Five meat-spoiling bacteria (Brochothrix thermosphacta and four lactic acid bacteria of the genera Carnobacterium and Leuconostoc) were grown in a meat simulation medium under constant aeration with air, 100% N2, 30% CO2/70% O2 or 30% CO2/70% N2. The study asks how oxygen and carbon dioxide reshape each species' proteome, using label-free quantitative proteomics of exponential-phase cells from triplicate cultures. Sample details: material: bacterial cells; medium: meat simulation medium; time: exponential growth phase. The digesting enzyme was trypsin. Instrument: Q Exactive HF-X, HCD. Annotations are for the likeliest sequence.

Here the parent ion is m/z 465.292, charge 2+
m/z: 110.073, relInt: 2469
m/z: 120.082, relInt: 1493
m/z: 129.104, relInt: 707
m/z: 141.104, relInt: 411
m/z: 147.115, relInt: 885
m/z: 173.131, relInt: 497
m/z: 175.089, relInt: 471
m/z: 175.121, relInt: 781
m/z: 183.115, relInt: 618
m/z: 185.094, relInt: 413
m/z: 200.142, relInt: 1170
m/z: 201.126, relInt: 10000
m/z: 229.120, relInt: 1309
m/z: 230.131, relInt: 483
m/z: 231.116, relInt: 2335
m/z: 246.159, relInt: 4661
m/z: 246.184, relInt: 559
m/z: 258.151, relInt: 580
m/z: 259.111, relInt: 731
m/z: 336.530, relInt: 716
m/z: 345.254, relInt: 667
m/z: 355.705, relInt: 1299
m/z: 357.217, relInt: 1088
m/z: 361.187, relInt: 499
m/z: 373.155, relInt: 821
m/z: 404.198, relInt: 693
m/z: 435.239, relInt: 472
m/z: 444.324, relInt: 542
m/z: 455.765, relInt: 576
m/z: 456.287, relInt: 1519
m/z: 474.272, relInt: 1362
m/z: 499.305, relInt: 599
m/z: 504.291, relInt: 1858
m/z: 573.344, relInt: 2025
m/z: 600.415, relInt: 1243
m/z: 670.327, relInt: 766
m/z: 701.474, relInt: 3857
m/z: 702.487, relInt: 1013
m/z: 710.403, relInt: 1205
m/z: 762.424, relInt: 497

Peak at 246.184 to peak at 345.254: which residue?
Gap 99.070: valine (V), residue mass 99.068.

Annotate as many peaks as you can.
  201.13 a2+
  456.29 prec-H2O++
  229.12 b2+
  600.42 y6+
  357.22 TGVV internal
  147.12 y1+
  129.10 y1-H2O+
  345.25 y3+
  246.18 y2+
  444.32 y4+

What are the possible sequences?
DITGVVVVK 0.99

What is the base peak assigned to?
The peak at m/z 201.126 is a2+: the first 2 residues (DI), charge 1+, minus CO.

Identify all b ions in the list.
b2.

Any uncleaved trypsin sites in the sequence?
Zero.